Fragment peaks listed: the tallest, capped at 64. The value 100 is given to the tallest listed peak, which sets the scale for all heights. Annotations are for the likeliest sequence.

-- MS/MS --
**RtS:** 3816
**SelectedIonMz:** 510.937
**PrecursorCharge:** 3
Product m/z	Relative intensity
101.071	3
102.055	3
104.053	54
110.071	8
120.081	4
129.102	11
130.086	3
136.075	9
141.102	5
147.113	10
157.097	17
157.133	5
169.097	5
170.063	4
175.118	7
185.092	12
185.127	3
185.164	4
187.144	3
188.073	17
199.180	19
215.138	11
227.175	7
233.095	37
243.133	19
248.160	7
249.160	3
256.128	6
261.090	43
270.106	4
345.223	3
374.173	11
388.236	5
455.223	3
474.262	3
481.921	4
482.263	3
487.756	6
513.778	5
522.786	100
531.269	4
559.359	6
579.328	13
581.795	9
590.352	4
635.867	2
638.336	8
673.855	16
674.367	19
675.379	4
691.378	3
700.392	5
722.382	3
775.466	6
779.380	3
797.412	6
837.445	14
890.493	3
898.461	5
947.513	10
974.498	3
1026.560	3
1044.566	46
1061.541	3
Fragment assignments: 175.118 y1; 345.223 y3; 559.359 y5; 837.445 y7; 974.498 y8; 487.756 y8 2+; 1061.541 y9; 531.269 y9 2+; 581.795 y10 2+; 638.336 y11 2+; 673.855 y12 2+; 722.382 y13 2+; 481.921 y13 3+; 185.092 b2; 256.128 b3; 157.097 a2; 110.071 immonium H; 136.075 immonium Y
Best candidate: SPALTSHYDTLVAR (confident)
Mods: none
Elemental formula: C67H107N19O22
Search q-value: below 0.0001
Probable second peptide in the scan: MEIIPGDGKQTLTK (3+), giving 147.113 y1; 248.160 y2; 261.090 b2; 374.173 b3; 590.352 y5; 775.466 y7; 890.493 y8; 947.513 y9; 1044.566 y10

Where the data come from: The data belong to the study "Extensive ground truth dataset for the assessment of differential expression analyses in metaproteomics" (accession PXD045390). The protein sample was treated with trypsin for digestion. Which instrument and fragmentation? Orbitrap Exploris 480 and HCD.